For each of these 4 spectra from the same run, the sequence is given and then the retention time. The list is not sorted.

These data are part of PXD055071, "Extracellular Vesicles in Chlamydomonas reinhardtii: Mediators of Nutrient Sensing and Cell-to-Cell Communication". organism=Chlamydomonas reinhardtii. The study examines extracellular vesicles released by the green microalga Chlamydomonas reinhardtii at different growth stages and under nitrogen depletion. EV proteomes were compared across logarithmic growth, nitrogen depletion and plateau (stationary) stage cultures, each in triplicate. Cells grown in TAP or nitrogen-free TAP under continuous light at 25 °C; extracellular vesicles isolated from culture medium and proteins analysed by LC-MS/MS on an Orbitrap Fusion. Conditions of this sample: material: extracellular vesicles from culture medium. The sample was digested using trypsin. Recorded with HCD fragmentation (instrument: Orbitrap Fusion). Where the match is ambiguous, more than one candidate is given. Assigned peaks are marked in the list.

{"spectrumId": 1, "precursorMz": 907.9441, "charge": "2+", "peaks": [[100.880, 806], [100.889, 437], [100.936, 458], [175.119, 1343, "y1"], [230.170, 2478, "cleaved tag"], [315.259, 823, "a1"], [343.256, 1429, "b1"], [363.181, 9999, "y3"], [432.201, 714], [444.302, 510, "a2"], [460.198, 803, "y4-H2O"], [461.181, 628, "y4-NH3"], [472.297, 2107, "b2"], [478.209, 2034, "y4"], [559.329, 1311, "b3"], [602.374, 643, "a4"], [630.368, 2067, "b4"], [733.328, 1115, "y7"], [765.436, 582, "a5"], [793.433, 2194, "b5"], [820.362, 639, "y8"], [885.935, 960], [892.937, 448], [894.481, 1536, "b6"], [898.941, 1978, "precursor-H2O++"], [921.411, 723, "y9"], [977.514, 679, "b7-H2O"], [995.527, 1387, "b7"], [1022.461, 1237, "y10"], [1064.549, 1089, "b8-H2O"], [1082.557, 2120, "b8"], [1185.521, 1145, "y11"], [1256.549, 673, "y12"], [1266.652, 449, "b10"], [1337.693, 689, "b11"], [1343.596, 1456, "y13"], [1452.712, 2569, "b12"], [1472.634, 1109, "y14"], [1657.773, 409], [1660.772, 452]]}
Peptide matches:
- (tmt)-LESAYTTSPSAN(deam)GMR | firm, 99%
tR = 16.1 min

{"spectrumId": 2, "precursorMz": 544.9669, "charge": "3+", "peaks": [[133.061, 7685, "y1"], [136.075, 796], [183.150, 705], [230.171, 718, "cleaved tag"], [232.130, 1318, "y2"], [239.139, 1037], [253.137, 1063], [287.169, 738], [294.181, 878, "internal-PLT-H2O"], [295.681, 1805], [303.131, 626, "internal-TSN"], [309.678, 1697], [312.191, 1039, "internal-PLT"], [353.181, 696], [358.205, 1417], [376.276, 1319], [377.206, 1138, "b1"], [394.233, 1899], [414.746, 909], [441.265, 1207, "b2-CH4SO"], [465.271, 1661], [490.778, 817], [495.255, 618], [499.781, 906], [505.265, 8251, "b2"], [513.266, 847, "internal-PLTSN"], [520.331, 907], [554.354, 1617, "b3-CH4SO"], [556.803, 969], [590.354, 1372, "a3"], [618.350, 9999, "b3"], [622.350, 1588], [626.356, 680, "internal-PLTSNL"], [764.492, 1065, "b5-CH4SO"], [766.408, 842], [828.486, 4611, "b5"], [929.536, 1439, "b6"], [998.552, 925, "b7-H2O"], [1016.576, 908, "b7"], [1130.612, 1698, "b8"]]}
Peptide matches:
- (tmt)-M(ox)QLPLTSNLGTVN | firm, 99%
tR = 25.5 min

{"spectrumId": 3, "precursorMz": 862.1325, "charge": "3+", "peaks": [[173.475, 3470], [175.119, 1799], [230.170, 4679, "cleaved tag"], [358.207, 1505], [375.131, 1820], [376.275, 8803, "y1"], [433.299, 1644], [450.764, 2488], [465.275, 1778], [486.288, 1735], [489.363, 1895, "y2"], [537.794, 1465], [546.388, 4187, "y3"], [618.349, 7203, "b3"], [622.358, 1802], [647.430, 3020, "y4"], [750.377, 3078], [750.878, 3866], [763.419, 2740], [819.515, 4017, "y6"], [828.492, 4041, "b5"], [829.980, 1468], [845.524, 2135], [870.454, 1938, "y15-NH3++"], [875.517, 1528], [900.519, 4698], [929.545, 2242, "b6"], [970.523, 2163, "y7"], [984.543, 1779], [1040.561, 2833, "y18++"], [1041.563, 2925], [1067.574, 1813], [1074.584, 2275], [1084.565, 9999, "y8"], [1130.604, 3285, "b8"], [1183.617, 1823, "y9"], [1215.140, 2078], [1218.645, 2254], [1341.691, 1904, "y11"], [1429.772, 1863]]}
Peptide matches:
- (tmt)-M(ox)QLPLTSNLGTVNC(triox)ATTGIK(tmt) | good, 90%
tR = 27.9 min

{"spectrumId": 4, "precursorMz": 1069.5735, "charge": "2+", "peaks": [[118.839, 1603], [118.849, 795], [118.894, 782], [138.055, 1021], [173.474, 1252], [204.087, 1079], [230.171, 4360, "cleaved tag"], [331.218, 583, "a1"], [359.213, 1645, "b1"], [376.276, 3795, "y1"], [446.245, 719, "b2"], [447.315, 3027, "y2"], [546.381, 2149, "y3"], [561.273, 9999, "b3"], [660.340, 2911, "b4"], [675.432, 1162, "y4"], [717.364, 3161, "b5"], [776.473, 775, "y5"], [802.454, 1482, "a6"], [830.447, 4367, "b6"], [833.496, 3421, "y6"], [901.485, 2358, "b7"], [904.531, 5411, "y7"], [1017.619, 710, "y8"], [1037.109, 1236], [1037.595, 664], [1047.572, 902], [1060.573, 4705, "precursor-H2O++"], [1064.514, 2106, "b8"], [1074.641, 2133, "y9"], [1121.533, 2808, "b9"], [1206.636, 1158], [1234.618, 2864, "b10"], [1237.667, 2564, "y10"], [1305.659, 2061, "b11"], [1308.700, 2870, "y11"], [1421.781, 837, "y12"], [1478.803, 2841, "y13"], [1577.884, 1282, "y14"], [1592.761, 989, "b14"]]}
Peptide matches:
- (tmt)-ESDVGLAM(diox)GIAGTEVAK(tmt) | good, 90%
tR = 25.0 min